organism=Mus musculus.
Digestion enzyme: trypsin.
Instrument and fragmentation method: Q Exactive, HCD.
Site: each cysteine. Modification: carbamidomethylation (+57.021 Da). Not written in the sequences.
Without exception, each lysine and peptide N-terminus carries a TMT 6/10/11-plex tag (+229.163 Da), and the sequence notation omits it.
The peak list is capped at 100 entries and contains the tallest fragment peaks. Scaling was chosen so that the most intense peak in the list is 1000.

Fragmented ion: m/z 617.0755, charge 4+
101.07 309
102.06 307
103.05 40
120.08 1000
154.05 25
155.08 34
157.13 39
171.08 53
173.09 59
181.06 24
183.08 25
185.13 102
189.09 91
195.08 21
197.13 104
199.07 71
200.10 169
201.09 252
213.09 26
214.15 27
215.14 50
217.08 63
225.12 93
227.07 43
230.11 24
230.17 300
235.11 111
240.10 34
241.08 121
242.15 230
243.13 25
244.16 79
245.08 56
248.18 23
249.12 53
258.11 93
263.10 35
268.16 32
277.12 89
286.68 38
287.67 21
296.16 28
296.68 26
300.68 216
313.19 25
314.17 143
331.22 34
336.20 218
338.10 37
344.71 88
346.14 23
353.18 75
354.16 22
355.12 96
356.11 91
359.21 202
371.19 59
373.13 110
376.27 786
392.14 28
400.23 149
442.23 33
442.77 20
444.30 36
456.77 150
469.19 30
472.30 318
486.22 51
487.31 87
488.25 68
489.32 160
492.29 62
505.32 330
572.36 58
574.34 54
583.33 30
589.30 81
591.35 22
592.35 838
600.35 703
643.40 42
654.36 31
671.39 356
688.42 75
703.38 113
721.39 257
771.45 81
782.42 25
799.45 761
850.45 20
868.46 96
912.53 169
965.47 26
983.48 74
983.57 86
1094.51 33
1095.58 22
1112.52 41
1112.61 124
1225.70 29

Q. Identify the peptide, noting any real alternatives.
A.
1) ELQAQIAELQEDFESEK (prob. 0.99)

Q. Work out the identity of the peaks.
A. 376.27: y1+, 505.32: y2+, 592.35: y3+, 296.68: y3++, 721.39: y4+, 868.46: y5+, 983.48: y6+, 1112.52: y7+, 359.21: b1+, 472.30: b2+, 600.35: b3+, 671.39: b4+, 799.45: b5+, 912.53: b6+, 983.57: b7+, 1112.61: b8+, 1225.70: b9+, 487.31: y2-H2O+, 244.16: y2-H2O++, 574.34: y3-H2O+, 287.67: y3-H2O++, 703.38: y4-H2O+, 850.45: y5-H2O+, 965.47: y6-H2O+, 1094.51: y7-H2O+, 583.33: b3-NH3+, 654.36: b4-NH3+, 782.42: b5-NH3+, 1095.58: b8-NH3+, 331.22: a1+, 444.30: a2+, 572.36: a3+, 643.40: a4+, 771.45: a5+, 157.13: int(IA-CO), 173.09: int(AE-CO), 183.08: int(AE-H2O), 185.13: int(IA), 189.09: int(ES-CO), 199.07: int(ES-H2O), 200.10: int(QA), 201.09: int(AE), 214.15: int(LQ-CO), 215.14: int(EL-CO), 217.08: int(ES), 225.12: int(EL-H2O), 227.07: int(ED-H2O), 230.11: int(QE-CO), 235.11: int(DF-CO), 240.10: int(QE-H2O), 242.15: int(LQ), 243.13: int(EL), 245.08: int(ED), 249.12: int(FE-CO), 258.11: int(QE), 263.10: int(DF), 277.12: int(FE), 296.16: int(IAE-H2O), 313.19: int(LQA), 314.17: int(IAE), 353.18: int(ELQ-H2O), 355.12: int(QED-H2O), 371.19: int(ELQ), 373.13: int(QED), 392.14: int(EDF), 442.23: int(QIAE), 486.22: int(LQED), 101.07: imm. Q, 102.06: imm. E, 120.08: imm. F, 230.17: tag ion

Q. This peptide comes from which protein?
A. Myosin-10 (Myh10, Q61879), residues 1115 to 1131.

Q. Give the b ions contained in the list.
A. b1, b2, b3, b4, b5, b6, b7, b8 and b9.

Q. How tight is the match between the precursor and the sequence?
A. The error is -0.4 ppm, given a calculated m/z of 617.0758.

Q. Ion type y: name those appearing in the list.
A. y1, y2, y3, y4, y5, y6 and y7.